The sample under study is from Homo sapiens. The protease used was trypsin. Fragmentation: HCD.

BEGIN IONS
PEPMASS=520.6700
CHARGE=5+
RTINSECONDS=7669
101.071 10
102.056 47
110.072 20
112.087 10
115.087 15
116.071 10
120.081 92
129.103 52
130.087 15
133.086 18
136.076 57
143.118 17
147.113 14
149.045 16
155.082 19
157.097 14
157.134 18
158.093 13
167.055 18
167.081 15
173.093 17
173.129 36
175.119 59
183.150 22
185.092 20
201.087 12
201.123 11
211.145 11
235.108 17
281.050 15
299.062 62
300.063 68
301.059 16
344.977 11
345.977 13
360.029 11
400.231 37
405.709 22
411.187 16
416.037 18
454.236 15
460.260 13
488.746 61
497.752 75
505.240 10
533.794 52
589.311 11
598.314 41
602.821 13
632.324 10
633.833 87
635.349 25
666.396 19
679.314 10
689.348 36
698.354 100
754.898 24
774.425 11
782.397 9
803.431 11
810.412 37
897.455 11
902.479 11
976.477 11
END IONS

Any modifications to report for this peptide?
Nope.

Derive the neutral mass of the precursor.
2598.314 Da, where the mass equals 5 times (m/z − 1.00728).

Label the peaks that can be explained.
- y1, 175.119
- y5, 635.349
- y7^2, 460.260
- y8^2, 533.794
- y9^2, 598.314
- y10^2, 633.833
- y11^2, 698.354
- y12^2, 754.898
- y13^2, 803.431
- b3, 400.231
- b7, 810.412
- b7^2, 405.709
- b8^2, 454.236
- b9^2, 497.752
- b11^2, 602.821
- y1-NH3, 158.093
- y4-NH3, 505.240
- y6-NH3, 774.425
- y7-NH3, 902.479
- y9-H2O^2, 589.311
- y11-H2O^2, 689.348
- b9-H2O, 976.477
- b9-H2O^2, 488.746
- int PS-CO, 157.097
- int PS-H2O, 167.081
- int EA-CO, 173.093
- int PL-CO, 183.150
- int PS, 185.092
- int EA, 201.087
- int PL, 211.145
- int PPSE, 411.187
- imm. Q, 101.071
- imm. E, 102.056
- imm. R-NH3, 112.087
- imm. F, 120.081
- imm. Y, 136.076

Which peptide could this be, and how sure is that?
KRDPPSEPSPLEAEFQRLPSYR
Match probability: 0.99

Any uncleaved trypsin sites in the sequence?
3 altogether: after K1, R2 and R17.